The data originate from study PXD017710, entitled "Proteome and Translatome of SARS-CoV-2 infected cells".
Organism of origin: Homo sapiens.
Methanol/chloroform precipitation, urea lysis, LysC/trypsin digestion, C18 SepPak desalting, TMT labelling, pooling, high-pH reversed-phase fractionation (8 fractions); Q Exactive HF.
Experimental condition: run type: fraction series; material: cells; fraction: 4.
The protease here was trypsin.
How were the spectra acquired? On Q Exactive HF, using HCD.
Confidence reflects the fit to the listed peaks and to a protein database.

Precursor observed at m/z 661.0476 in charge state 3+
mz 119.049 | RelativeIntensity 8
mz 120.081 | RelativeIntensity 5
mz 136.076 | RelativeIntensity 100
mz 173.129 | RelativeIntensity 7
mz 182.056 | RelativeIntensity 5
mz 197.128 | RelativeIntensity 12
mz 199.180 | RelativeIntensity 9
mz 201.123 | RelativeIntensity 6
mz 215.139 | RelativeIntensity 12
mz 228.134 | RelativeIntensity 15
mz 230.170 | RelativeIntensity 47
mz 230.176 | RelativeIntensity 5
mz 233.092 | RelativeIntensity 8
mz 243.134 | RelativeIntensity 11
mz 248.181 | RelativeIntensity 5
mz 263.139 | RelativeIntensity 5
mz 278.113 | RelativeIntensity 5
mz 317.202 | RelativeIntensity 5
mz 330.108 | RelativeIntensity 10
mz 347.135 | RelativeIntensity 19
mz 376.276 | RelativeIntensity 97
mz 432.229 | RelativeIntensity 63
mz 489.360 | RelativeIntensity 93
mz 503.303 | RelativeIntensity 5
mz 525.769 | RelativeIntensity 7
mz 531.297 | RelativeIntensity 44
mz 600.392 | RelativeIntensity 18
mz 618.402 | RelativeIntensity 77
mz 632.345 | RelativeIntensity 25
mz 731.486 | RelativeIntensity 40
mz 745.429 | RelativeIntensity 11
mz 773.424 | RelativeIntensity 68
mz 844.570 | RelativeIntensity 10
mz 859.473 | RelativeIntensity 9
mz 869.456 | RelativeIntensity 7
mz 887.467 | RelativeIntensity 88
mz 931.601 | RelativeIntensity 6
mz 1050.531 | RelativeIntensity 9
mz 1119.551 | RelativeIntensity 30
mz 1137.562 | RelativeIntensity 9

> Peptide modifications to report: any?
Yes. To report: a TMT 6/10/11-plex tag on the N-terminus and a TMT 6/10/11-plex tag on K13.

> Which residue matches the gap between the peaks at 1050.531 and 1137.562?
The separation is 87.031, consistent with serine (S) at residue mass 87.032.

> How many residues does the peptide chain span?
A total of 13 residues.

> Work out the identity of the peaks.
376.28 [y1]; 489.36 [y2]; 618.40 [y3]; 731.49 [y4]; 844.57 [y5]; 931.60 [y6]; 317.20 [b1]; 432.23 [b2]; 531.30 [b3]; 773.42 [b5]; 887.47 [b6]; 1050.53 [b7]; 1137.56 [b8]; 600.39 [y3-H2O]; 869.46 [b6-H2O]; 1119.55 [b8-H2O]; 503.30 [a3]; 745.43 [a5]; 859.47 [a6]; 173.13 [SL-CO internal]; 201.12 [SL internal]; 215.14 [EI-CO internal]; 228.13 [IN internal]; 243.13 [EI internal]; 278.11 [NY internal]; 136.08 [immonium Y]; 230.17 [intact tag]

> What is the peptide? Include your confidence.
(tmt)-SDVEINYSLIEIK(tmt) (prob. 0.99)

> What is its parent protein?
BOS complex subunit NOMO1 (NOMO1, Q15155), residues 45 to 57; it is shared, with other genes numbering 2.

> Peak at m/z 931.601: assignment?
The ion y6 gives the peak at m/z 931.601; it corresponds to the last 6 residues (SLIEIK), charge 1+.